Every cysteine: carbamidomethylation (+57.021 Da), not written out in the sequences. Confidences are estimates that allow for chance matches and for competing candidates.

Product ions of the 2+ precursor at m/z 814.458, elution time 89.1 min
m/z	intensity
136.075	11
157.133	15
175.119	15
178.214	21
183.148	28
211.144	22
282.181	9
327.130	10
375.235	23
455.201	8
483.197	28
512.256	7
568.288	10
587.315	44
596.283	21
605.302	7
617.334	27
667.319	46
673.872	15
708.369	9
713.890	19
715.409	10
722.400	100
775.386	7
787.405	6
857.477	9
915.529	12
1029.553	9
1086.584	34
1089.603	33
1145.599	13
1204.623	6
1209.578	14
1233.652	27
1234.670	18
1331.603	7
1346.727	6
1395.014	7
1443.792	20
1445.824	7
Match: AIPLFGNSLKPDSLR
Reliability: 0.99
Modifications: none
Monoisotopic mass: 1626.9093 Da
Residues the ladder does not order: A1-I2, S8-L9, P11-D12, S13-L14
Ions assigned: a2+ (157.133), y1+ (175.119), int IP-CO (183.148), int IP (211.144), b3+ (282.181), y3+ (375.235), y5+ (587.315), y11++ (617.334), y12++ (673.872), y13-NH3++ (713.890), y6+ (715.409), y13++ (722.400), y8+ (915.529), y9+ (1029.553), y10+ (1086.584), y11+ (1233.652), y12+ (1346.727), y13+ (1443.792)

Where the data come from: organism=Homo sapiens. Protein cleavage by trypsin. Instrument for these spectra: Orbitrap Fusion Lumos.